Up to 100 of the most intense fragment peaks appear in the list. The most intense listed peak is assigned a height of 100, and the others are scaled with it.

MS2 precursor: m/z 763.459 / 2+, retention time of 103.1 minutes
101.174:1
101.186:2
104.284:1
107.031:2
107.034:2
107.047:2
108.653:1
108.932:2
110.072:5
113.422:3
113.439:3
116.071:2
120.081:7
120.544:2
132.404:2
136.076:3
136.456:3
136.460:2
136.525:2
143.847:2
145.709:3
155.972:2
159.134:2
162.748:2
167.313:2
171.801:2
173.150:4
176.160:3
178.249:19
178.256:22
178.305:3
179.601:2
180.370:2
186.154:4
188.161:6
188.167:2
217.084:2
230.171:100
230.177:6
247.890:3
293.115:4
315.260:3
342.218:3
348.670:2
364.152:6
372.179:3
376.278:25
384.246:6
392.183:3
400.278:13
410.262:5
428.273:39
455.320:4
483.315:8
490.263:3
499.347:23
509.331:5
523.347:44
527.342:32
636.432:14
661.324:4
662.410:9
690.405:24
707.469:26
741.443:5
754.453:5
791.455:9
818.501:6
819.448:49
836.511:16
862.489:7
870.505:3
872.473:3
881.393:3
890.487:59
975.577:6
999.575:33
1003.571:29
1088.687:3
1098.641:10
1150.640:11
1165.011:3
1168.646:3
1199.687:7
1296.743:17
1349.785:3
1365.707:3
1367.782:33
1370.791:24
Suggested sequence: [+229.1629]-PTVYEAIFK[+229.1629]
Estimated confidence: 0.99
Lower-ranked matches: nothing close
Molecular formula: C68[13C]8H118N12[15N]2O18
Theoretical neutral mass: 1524.8958 Da
Share of listed intensity explained: 70%
Backbone bonds with an ion: 8 of 8
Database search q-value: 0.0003
Protein's organism: Desulfitobacterium hafniense
Assigned peaks: F immonium 120.08, Y immonium 136.08, cleaved tag 230.17, int(YE) 293.12, int(YEA) 364.15, y1 376.28, int(VYE) 392.18, a2 400.28, b2-H2O 410.26, b2 428.27, a3 499.35, b3-H2O 509.33, y2 523.35, b3 527.34, y3 636.43, a4 662.41, b4 690.41, y4 707.47, precursor-H2O^2 754.45, a5 791.46, y5-H2O 818.50, b5 819.45, y5 836.51, a6 862.49, b6-H2O 872.47, b6 890.49, a7 975.58, y6 999.58, b7 1003.57, y7 1098.64, b8 1150.64, y8 1199.69

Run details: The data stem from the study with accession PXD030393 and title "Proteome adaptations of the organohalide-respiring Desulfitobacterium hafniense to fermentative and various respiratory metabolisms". The origin of the sample is Desulfitobacterium hafniense DCB-2. Recorded for this sample: strain: DCB-2; material: cells; extract: OFF-Gel peptide fraction; fraction: 05. The digestion used trypsin. The instrument in this experiment was Orbitrap Fusion Lumos; ions were fragmented by HCD.